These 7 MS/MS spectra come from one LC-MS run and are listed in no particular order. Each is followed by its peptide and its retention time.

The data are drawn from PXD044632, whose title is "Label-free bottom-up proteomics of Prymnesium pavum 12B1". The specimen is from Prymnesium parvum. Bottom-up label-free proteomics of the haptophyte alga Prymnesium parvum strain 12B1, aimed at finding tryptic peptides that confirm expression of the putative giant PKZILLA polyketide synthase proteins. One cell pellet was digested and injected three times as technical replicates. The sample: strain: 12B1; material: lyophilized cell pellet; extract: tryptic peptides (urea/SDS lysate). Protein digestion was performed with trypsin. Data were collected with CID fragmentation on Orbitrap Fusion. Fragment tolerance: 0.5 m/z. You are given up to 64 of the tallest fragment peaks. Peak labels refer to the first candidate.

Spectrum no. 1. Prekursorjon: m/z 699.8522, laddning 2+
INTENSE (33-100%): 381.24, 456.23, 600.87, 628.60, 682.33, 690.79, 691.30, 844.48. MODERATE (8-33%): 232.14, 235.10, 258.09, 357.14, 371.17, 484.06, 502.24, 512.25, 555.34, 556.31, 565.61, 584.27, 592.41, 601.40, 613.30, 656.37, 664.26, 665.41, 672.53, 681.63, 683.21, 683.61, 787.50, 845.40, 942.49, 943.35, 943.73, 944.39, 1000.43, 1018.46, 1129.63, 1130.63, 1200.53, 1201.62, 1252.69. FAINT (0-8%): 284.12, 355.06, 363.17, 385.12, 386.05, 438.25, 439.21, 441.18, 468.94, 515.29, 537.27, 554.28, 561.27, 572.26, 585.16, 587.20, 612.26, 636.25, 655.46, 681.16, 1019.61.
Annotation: {"284.12": "y2 +HK", "381.24": "y3 +P", "512.25": "y4 +M", "613.30": "y5 +T", "787.50": "y7 +SS", "844.48": "y8 +G", "943.35": "y9 +V", "1129.63": "y11 +GE", "1200.53": "y12 +A", "600.87": "y12++", "456.23": "b5", "555.34": "b6 +V", "612.26": "b7 +G", "1018.46": "b11", "1252.69": "b13 +PH", "363.17": "y3-H2O", "438.25": "b5-H2O", "537.27": "b6-H2O", "1000.43": "b11-H2O", "691.30": "p-H2O++", "845.40": "y8 13C", "1019.61": "b11 13C", "1130.63": "y11 13C", "1201.62": "y12 13C"}
First choice: VVAGEVGSSTMPHK
Estimated confidence: 99%
Other contenders: none found
Recorded at 32.8 min

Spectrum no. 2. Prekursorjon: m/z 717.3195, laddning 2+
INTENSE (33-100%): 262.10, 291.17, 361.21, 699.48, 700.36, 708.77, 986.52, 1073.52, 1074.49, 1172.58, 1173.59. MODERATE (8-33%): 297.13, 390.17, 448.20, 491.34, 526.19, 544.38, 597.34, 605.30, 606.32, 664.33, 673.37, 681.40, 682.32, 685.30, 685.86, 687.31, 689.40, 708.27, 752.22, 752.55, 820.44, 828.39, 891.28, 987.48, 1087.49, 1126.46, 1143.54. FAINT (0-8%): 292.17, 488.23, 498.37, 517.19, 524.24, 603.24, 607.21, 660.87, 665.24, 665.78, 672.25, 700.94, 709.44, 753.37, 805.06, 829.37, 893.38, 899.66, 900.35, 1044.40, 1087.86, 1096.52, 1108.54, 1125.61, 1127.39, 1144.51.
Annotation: {"291.17": "y3 +SGK", "390.17": "y4 +V", "491.34": "y5 +T", "605.30": "y6 +N", "752.55": "y7 +F", "986.52": "y9 +SM(ox)", "1073.52": "y10 +S", "1172.58": "y11 +V", "262.10": "b2 +NM(ox)", "361.21": "b3 +V", "448.20": "b4 +S", "682.32": "b6 +SM(ox)", "829.37": "b7 +F", "1044.40": "b9 +NT", "1143.54": "b10 +V", "517.19": "b5-H2O", "664.33": "b6-H2O", "1125.61": "b10-H2O", "1126.46": "b10-NH3", "708.77": "p-H2O++", "987.48": "y9 13C", "1074.49": "y10 13C", "1127.39": "b10-NH3 13C", "1144.51": "b10 13C", "1173.59": "y11 13C"}
First choice: NM(ox)VSSM(ox)FNTVSGK
Estimated confidence: 99%
Other contenders: none found
Recorded at 44.6 min

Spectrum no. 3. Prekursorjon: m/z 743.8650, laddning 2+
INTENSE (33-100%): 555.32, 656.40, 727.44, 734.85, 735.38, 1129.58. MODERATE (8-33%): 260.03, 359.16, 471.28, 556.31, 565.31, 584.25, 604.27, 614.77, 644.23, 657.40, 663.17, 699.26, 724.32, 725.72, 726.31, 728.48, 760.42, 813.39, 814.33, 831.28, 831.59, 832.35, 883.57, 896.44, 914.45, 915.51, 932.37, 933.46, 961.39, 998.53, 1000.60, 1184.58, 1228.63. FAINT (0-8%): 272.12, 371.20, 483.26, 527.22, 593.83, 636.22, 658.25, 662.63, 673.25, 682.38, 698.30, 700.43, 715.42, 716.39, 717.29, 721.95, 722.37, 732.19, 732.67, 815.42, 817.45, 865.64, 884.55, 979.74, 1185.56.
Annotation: {"371.20": "y3 +PVR", "555.32": "y5 +PS", "656.40": "y6 +T", "727.44": "y7 +A", "883.57": "y9 +GV", "998.53": "y10 +D", "1184.58": "y11 +W", "604.27": "b5", "760.42": "b7 +GV", "831.28": "b8 +A", "932.37": "b9 +T", "865.64": "y9-H2O", "471.28": "b4-H2O", "644.23": "b6-NH3", "813.39": "b8-H2O", "814.33": "b8-NH3", "914.45": "b9-H2O", "734.85": "p-H2O++", "556.31": "y5 13C", "657.40": "y6 13C", "728.48": "y7 13C", "815.42": "b8-NH3 13C", "884.55": "y9 13C", "933.46": "b9 13C"}
First choice: NTSWDGVATPSPVR
Estimated confidence: 99%
Other contenders: none found
Recorded at 68.5 min

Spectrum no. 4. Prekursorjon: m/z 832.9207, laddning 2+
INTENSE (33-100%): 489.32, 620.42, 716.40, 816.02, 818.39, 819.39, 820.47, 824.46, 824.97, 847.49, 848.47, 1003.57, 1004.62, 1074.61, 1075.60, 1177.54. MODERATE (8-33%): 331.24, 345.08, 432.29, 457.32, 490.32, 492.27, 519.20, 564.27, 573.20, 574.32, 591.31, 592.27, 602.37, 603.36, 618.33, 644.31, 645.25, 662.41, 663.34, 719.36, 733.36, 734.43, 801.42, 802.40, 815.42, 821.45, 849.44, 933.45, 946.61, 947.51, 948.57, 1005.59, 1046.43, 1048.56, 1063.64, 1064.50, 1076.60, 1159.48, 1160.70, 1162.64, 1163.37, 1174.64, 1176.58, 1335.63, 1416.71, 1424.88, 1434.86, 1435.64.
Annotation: {"331.24": "y3 +VGR", "432.29": "y4 +T", "489.32": "y5 +G", "602.37": "y6 +L", "733.36": "y7 +M", "847.49": "y8 +N", "946.61": "y9 +V", "1003.57": "y10 +G", "1074.61": "y11 +A", "492.27": "b4", "591.31": "b5 +V", "662.41": "b6 +A", "719.36": "b7 +G", "818.39": "b8 +V", "1063.64": "b10 +NM", "1176.58": "b11 +L", "574.32": "b5-NH3", "644.31": "b6-H2O", "801.42": "b8-NH3", "1046.43": "b10-NH3", "1159.48": "b11-NH3", "1416.71": "b14-NH3", "490.32": "y5 13C", "734.43": "y7 13C", "802.40": "b8-NH3 13C"}
First choice: FSQEVAGVNMLGTVGR
Estimated confidence: 99%
Other contenders: none found
Recorded at 87.8 min

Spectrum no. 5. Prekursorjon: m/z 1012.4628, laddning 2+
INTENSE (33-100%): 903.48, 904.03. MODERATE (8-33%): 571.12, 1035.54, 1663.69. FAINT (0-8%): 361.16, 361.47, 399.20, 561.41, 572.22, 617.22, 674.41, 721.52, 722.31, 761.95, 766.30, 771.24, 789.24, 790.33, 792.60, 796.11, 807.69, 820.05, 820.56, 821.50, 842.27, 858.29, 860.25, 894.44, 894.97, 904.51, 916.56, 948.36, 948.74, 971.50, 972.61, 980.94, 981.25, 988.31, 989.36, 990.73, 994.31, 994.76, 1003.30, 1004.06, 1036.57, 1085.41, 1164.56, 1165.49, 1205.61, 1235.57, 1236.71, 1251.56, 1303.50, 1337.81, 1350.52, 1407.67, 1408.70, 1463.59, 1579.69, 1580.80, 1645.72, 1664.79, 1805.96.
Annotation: {"361.16": "y3 +TIK", "561.41": "y5 +TV", "820.56": "y7 +VC(cam)", "948.36": "y8 +Q", "1035.54": "y9 +S", "1164.56": "y10 +E", "1235.57": "y11 +A", "1407.67": "y13 +GD", "761.95": "y14++ +D", "1579.69": "y15 +G", "903.48": "y17++ +PE", "617.22": "b6", "789.24": "b8 +GD", "860.25": "b9 +A", "989.36": "b10 +E", "1303.50": "b13 +SQV", "1463.59": "b14 +C(cam)", "1663.69": "b16 +TV", "771.24": "b8-H2O", "842.27": "b9-H2O", "1645.72": "b16-H2O", "790.33": "b8 13C", "821.50": "y7 13C", "1036.57": "y9 13C", "1236.71": "y11 13C", "1408.70": "y13 13C", "1580.80": "y15 13C", "1664.79": "b16 13C"}
First choice: FAPEGDGDAESQVC(cam)TVTIK
Estimated confidence: 99%
Other contenders: none found
Recorded at 72.2 min

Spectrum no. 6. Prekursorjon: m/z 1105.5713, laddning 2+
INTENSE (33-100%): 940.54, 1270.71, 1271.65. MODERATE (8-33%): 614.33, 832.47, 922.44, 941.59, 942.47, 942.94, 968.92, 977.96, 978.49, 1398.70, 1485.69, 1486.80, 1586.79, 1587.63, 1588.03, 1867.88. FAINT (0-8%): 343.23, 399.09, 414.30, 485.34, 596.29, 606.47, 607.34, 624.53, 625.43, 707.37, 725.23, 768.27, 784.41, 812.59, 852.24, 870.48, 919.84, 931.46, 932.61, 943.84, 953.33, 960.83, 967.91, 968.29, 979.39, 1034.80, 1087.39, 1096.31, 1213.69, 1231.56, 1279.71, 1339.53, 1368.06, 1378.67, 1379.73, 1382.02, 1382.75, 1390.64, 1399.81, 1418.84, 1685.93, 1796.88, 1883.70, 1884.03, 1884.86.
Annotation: {"343.23": "y3 +PAR", "414.30": "y4 +A", "485.34": "y5 +A", "614.33": "y6 +E", "832.47": "y8 +M(ox)A", "931.46": "y9 +V", "1270.71": "y12 +PEL", "1398.70": "y13 +Q", "1485.69": "y14 +S", "1586.79": "y15 +T", "1685.93": "y16 +V", "1884.03": "y18 +PT", "942.47": "y18++", "977.96": "y19++ +A", "624.53": "b7", "725.23": "b8 +T", "812.59": "b9 +S", "940.54": "b10 +Q", "1279.71": "b13 +PEL", "1378.67": "b14 +V", "1796.88": "b18", "1867.88": "b19 +A", "968.92": "y19-H2O++", "606.47": "b7-H2O", "707.37": "b8-H2O", "922.44": "b10-H2O", "784.41": "a9", "941.59": "b10 13C", "1271.65": "y12 13C", "1379.73": "b14 13C", "1399.81": "y13 13C", "1486.80": "y14 13C", "1587.63": "y15 13C", "1884.86": "y18 13C"}
First choice: GVVAPTVTSQPELVM(ox)AEAAPAR
Estimated confidence: 99%
Other contenders: none found
Recorded at 79.0 min

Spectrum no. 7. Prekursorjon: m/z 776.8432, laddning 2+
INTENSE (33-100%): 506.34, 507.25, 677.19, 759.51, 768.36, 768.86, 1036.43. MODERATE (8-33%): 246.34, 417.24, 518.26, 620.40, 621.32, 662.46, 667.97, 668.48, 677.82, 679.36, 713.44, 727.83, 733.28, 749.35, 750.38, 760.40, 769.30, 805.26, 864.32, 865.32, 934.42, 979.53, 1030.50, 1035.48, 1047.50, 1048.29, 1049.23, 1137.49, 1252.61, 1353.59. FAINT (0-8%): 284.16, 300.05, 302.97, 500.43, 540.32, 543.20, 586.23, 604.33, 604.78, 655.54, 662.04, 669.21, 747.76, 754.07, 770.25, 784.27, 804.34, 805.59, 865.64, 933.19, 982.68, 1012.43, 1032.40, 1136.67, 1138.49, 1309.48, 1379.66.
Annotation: {"246.34": "y2 +AR", "506.34": "y4 +PY", "620.40": "y5 +N", "749.35": "y6 +E", "864.32": "y7 +D", "1035.48": "y9 +GN", "1136.67": "y10 +T", "677.19": "y12++ +TD", "417.24": "b4", "518.26": "b5 +T", "804.34": "b8 +GND", "1047.50": "b10 +EN", "667.97": "y12-H2O++", "284.16": "b3-H2O", "1030.50": "b10-NH3", "621.32": "y5 13C"}
First choice: VTTDTGNDENPYAR
Estimated confidence: 99%
Other contenders: none found
Recorded at 36.1 min